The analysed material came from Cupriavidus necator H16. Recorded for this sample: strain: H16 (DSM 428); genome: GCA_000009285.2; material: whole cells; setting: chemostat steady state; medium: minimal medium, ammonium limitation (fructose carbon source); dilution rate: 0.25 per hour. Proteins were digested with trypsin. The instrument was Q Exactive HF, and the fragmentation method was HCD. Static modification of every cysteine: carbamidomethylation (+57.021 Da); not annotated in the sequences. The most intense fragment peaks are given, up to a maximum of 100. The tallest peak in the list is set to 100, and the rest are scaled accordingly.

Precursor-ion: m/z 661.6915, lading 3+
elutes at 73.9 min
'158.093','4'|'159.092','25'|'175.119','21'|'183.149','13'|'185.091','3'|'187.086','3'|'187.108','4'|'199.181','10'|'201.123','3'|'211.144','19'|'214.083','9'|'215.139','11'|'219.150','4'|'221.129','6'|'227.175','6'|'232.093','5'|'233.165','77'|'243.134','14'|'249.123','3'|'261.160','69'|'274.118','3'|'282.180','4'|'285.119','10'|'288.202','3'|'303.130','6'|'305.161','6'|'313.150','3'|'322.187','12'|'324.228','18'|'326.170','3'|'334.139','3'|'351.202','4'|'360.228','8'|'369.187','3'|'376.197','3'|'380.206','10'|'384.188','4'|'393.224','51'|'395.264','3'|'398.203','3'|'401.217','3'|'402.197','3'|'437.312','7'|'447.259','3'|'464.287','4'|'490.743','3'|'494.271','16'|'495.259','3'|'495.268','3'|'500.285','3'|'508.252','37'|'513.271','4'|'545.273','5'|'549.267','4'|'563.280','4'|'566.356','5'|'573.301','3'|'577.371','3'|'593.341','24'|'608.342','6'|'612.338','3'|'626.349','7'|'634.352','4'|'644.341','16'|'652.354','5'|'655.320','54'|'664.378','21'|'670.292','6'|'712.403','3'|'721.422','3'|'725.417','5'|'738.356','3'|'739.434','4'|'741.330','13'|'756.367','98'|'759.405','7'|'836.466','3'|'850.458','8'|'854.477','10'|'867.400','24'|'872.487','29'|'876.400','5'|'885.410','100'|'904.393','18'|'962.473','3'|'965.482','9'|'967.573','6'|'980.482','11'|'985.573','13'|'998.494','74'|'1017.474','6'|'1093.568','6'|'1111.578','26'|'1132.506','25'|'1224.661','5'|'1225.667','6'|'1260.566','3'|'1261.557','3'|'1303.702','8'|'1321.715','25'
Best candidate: LFVSGSAPLLLETFDAFR
Chance of being right: 0.99
Mods: none
Theoretical neutral mass: 1982.0513 Da
Precursor mass error: +0.7 ppm
Marked peaks: 885.41: y7, 756.37: y6, 233.17: a2, 998.49: y8, 261.16: b2, 655.32: y5, 393.22: y3, 508.25: y4, 872.49: b9, 1111.58: y9, 1321.72: y11, 867.40: y7-H2O, 175.12: y1, 211.14: PL internal, 324.23: PLL internal, 644.34: b7-H2O, 243.13: LE internal, 183.15: PL-CO internal, 985.57: b10, 322.19: y2, 980.48: y8-H2O, 215.14: LE-CO internal, 854.48: b9-H2O, 199.18: LL-CO internal, 214.08: SGS-H2O internal, 1303.70: y11-H2O, 360.23: b3, 759.41: b8, 437.31: PLLL internal, 1093.57: y9-H2O, 305.16: y2-NH3, 227.18: LL internal, 221.13: TF-CO internal, 1225.67: y10 iso1, 303.13: SGSA internal, 1224.66: y10, 652.35: y11-H2O++, 566.36: PLLLE internal, 232.09: SGS internal, 187.11: VS internal, 282.18: APL internal, 158.09: y1-NH3, 490.74: y8-H2O++, 447.26: b4, 376.20: y3-NH3, 738.36: y6-H2O, 334.14: FDA internal, 395.26: APLL internal, 573.30: b6-H2O, 249.12: TF internal, 313.15: GSAP internal